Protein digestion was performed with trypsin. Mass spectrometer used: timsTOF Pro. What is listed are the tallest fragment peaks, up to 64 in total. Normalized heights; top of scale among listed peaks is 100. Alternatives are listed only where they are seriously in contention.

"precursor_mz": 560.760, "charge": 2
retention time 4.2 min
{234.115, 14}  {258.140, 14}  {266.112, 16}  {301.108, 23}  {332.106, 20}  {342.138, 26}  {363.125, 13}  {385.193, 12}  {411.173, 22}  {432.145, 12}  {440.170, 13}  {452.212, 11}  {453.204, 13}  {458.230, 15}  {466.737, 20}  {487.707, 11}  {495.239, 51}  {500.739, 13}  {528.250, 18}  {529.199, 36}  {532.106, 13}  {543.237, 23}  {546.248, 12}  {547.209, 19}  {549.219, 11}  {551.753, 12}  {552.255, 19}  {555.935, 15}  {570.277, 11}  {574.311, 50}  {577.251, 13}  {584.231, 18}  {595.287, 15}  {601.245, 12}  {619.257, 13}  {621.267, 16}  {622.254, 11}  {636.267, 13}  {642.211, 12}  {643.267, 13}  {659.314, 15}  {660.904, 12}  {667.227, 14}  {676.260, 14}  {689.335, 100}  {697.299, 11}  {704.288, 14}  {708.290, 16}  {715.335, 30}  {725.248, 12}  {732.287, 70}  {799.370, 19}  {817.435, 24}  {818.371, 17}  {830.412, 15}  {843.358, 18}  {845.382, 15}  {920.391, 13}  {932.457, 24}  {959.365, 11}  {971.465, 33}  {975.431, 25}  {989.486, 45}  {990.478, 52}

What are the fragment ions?
y5 = 574.311 | y6 = 689.335 | y7 = 817.435 | y8 = 932.457 | y8^2 = 466.737 | y9 = 989.486 | y9^2 = 495.239 | b5 = 547.209 | b7 = 732.287 | b8 = 845.382 | b9^2 = 487.707 | y2-H2O = 258.140 | y9-H2O = 971.465 | b5-H2O = 529.199 | a7 = 704.288 | prec-H2O^2 = 551.753 | prec-NH3^2 = 552.255 | int(DGQ) = 301.108

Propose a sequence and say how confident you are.
1) MGDKDGQLEK - 99%

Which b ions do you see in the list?
b5, b7, b8 and b9.

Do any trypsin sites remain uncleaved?
1; cleavage was missed after K4.

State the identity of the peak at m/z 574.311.
The m/z 574.311 peak is y5, meaning the last 5 residues (GQLEK), charge 1+.